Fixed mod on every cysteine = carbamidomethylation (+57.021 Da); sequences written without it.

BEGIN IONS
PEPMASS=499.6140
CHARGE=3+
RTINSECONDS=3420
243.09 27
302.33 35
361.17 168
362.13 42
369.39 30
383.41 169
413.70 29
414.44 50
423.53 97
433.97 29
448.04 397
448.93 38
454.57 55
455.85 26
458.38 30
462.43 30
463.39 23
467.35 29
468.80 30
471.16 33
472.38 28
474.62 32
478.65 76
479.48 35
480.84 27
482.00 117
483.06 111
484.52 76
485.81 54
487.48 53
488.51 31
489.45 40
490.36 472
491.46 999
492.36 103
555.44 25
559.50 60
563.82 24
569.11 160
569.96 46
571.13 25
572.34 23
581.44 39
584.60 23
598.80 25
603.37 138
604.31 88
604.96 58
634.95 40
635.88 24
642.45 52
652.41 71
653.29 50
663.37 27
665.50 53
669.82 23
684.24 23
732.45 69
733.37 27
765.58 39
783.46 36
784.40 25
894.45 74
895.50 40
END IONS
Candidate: DRLPVALELEADR
Certainty: 99%
Theoretical neutral mass: 1495.7995 Da
Matched intensity: 40%
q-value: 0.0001
Order not shown by the fragments: D1-V5, A11-R13
Fragment matches: 361.17 = y3; 362.13 = y3 13C; 383.41 = b7++; 423.53 = y7++; 448.04 = b8++; 490.36 = y4; 569.11 = b10++; 581.44 = b5; 603.37 = y5; 652.41 = b6; 732.45 = y6; 733.37 = y6 13C; 765.58 = b7; 894.45 = b8; 895.50 = b8 13C

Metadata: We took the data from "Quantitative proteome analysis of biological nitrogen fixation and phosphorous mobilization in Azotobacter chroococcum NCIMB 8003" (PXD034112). Label-free quantitative proteomics of the free-living diazotroph Azotobacter chroococcum grown under nitrogen-fixing (diazotrophic) and/or phosphorus-mobilizing conditions. Cells were sampled at matched growth and consumption rates to compare proteome changes between conditions. The dataset was later reanalysed to test how statistical methods affect functional enrichment. Experimental condition: organism: Azotobacter chroococcum; strain: NCIMB 8003; material: cells. Protein digestion was performed with trypsin. The peptide ions were fragmented by CID; the mass spectrometer was Orbitrap Fusion. MS2 resolution: low (0.5 m/z tolerance).